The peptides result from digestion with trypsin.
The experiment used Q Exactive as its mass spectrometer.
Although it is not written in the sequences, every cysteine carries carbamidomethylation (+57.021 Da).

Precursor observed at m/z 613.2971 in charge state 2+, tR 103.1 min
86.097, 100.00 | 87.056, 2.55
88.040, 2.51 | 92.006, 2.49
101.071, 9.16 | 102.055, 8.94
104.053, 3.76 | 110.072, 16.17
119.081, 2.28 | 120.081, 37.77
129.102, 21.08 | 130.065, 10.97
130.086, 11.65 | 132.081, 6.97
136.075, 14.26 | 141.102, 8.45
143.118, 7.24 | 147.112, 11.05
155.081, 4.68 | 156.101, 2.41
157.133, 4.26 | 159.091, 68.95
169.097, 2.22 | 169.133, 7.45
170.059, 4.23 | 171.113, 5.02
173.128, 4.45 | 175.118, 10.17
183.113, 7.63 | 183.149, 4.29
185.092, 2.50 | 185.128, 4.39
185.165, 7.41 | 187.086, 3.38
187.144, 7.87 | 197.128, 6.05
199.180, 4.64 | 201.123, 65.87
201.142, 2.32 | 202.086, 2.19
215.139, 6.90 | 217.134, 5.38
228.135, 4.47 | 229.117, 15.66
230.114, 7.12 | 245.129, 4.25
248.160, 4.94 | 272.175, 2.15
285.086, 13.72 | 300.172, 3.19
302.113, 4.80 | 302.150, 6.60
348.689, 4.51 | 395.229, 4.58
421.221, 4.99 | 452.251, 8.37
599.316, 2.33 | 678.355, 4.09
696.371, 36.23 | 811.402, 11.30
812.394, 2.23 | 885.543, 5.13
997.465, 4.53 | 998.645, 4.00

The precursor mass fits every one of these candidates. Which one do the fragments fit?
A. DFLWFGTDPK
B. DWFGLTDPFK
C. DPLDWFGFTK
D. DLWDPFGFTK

The answer is D. The b and y ions that match come to 1 for A, 2 for B, 5 for C and 10 for D.

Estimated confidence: near certain, 99%
Ion assignments:
147.112 y1
248.160 y2
395.229 y3
452.251 y4
599.316 y5
696.371 y6
348.689 y6++
811.402 y7
997.465 y8
229.117 b2
129.102 y1-H2O
130.086 y1-NH3
678.355 y6-H2O
88.040 a1
201.123 a2
217.134 int. PF-CO
245.129 int. PF
272.175 int. LW-CO
300.172 int. LW
302.113 int. WD
302.150 int. PFG
86.097 immonium L/I
120.081 immonium F
159.091 immonium W